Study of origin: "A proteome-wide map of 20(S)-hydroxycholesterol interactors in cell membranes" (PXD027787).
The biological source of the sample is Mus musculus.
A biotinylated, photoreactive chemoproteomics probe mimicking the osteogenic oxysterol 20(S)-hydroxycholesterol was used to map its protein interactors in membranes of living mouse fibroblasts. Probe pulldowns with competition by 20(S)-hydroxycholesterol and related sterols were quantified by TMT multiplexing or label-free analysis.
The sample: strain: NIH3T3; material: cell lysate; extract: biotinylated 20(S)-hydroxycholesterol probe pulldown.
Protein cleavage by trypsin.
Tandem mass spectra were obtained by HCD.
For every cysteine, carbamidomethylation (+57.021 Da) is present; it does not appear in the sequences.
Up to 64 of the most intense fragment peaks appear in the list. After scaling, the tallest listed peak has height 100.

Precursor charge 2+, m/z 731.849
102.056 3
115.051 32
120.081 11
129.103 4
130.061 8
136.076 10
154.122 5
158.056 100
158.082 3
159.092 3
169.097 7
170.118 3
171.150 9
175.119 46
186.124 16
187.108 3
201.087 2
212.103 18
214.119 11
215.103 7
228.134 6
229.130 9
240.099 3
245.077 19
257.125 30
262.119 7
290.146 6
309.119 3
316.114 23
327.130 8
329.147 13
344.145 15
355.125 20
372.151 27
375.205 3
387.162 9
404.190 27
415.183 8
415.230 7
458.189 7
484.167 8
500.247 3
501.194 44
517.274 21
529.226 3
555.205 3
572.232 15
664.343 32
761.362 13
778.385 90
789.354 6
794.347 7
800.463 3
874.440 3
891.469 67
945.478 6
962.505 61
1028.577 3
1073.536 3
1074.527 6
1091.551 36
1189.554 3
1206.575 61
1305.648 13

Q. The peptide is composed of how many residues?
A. It contains 12 residues.

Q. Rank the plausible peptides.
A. (carb)-NVDEAINFINDR, probable

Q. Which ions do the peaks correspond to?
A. 102.056: immonium E | 120.081: immonium F | 130.061: a_1 | 158.056: b_1 | 175.119: y_1 | 187.108: internal VD-CO | 201.087: internal EA | 215.103: internal VD | 228.134: internal IN | 229.130: a_2 | 240.099: b_2-NH3 | 245.077: internal DE | 257.125: b_2 | 262.119: internal NF | 290.146: y_2 | 316.114: internal DEA | 344.145: internal VDE | 355.125: b_3-NH3 | 372.151: b_3 | 375.205: internal INF | 387.162: y_3-NH3 | 404.190: y_3 | 415.183: internal VDEA | 484.167: b_4-NH3 | 500.247: y_4-NH3 | 501.194: b_4 | 517.274: y_4 | 555.205: b_5-NH3 | 572.232: b_5 | 664.343: y_5 | 761.362: y_6-NH3 | 778.385: y_6 | 874.440: y_7-NH3 | 891.469: y_7 | 945.478: y_8-NH3 | 962.505: y_8 | 1073.536: y_9-H2O | 1074.527: y_9-NH3 | 1091.551: y_9 | 1189.554: y_10-NH3 | 1206.575: y_10 | 1305.648: y_11

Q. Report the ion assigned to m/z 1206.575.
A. m/z 1206.575 = y_10; the last 10 residues (DEAINFINDR), charge 1+.

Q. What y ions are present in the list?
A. y1, y2, y3, y4, y5, y6, y7, y8, y9, y10 and y11.

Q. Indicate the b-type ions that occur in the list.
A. b1, b2, b3, b4 and b5.